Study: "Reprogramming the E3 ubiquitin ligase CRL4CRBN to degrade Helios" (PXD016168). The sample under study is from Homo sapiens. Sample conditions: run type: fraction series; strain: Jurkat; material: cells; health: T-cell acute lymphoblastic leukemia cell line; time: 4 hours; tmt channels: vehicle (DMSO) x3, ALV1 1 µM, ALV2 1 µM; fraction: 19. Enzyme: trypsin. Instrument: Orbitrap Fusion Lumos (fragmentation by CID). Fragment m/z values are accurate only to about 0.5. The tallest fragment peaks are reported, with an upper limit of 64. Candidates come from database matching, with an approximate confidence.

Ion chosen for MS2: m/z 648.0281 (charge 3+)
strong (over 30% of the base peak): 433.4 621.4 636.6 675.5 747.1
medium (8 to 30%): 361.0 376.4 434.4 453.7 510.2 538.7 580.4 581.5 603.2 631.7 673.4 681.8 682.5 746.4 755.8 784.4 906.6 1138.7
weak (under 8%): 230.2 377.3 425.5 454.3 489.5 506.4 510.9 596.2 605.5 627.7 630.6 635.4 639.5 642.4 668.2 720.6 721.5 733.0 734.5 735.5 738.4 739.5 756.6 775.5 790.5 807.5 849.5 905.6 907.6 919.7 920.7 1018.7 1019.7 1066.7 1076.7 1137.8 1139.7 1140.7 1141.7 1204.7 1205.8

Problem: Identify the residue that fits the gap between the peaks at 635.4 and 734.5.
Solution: The gap equals 99.1 and corresponds to valine (V), which has a residue mass of 99.1.

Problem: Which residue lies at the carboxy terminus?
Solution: K = lysine.

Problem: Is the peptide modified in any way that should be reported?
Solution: Yes, this peptide has a TMT 6/10/11-plex tag on the N-terminus and a TMT 6/10/11-plex tag on K14.

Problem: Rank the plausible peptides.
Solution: [TMT6plex]-YEIVGNLGEGTFGK[TMT6plex]
Confidence: 0.99
Could also be: nothing close

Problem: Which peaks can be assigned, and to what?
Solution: 376.4: y1 | 433.4: y2 | 580.4: y3 | 738.4: y5 | 635.4: b3 | 734.5: b4 | 905.6: b6 | 1018.7: b7 | 510.2: b7++ | 538.7: b8++ | 1204.7: b9 | 603.2: b9++ | 631.7: b10++ | 681.8: b11++ | 755.8: b12++ | 784.4: b13++ | 720.6: y5-H2O | 849.5: y6-H2O | 906.6: y7-H2O | 746.4: b12-H2O++ | 377.3: y1 iso1 | 434.4: y2 iso1 | 581.5: y3 iso1 | 739.5: y5 iso1 | 907.6: y7-H2O iso1

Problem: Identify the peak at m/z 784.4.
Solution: The ion b13++ gives the peak at m/z 784.4; it corresponds to the first 13 residues (YEIVGNLGEGTFG), charge 2+.